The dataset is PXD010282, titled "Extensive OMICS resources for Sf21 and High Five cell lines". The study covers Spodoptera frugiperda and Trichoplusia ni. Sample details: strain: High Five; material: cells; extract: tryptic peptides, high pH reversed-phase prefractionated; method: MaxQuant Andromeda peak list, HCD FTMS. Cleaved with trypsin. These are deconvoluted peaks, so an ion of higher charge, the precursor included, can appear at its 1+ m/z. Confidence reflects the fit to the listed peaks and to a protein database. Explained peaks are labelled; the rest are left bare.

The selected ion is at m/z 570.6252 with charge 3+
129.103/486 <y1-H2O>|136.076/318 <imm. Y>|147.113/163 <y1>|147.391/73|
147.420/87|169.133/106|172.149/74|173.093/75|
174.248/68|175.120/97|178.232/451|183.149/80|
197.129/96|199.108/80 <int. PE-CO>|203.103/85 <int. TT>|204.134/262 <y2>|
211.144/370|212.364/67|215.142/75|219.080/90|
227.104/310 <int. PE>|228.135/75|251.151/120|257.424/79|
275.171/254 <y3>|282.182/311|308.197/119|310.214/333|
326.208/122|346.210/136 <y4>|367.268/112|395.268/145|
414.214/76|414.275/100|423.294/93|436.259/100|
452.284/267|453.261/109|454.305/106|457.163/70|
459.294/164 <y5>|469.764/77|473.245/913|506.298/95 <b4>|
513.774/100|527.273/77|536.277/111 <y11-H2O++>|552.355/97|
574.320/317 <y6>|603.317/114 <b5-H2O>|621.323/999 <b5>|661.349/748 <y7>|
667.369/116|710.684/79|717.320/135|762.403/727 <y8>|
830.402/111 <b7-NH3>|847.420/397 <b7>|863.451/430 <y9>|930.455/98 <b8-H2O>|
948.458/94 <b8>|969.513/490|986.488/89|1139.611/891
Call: KYTIDPETTSDLAAGK, high
Mods: none
Chemical formula: C74H120N18O28
Monoisotopic mass: 1708.8519 Da
Error: +1.1 ppm
Intensity explained: 47%
Backbone bonds with an ion: 11 of 15
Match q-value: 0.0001
Source protein: phosphoinositide 5-phosphatase (LOC113497272, A0A7E5VW39)
Organism: Trichoplusia ni
Observed mass: 1708.854 Da